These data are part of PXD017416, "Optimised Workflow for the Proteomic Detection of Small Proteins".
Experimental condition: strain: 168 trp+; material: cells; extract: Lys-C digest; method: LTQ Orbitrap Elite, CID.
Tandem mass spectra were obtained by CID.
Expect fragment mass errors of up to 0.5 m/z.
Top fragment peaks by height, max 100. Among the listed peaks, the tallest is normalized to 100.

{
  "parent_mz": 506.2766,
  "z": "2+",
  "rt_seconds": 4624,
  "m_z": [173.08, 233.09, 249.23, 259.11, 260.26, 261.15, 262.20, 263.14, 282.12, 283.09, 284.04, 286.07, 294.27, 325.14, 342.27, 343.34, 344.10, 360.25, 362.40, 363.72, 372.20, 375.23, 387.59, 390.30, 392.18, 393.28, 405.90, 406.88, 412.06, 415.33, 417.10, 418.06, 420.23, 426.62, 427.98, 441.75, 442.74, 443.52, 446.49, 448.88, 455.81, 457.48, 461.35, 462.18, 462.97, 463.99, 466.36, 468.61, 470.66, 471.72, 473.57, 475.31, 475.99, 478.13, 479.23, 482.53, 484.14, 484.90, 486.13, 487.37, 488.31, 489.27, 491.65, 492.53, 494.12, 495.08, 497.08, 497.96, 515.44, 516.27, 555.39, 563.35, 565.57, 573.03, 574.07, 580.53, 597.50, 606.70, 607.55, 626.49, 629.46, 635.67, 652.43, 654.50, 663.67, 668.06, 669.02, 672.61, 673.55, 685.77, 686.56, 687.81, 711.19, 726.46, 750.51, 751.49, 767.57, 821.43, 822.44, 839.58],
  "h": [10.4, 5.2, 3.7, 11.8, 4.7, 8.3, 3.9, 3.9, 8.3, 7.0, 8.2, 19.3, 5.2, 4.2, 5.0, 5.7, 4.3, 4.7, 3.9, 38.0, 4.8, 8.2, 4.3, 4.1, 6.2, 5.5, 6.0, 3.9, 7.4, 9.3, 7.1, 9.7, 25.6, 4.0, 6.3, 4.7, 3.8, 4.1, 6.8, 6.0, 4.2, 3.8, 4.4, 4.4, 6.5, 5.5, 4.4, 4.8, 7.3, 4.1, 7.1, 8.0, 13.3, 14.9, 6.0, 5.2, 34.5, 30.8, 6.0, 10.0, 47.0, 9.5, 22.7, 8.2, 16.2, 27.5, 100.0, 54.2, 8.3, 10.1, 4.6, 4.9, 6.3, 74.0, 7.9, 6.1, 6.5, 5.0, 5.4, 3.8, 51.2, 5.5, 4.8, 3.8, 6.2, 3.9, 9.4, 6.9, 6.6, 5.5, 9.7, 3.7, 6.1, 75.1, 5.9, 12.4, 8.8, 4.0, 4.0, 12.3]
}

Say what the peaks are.
497.08: precursor-18^2 | 726.46: y7 | 629.46: y6 | 363.72: y7^2 | 420.23: y8^2 | 286.07: b2 | 839.58: y8 | 173.08: b1 | 516.27: y5 | 415.33: y4

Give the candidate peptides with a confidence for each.
[Carbamyl]-ELPLTPNGK
Estimated confidence: high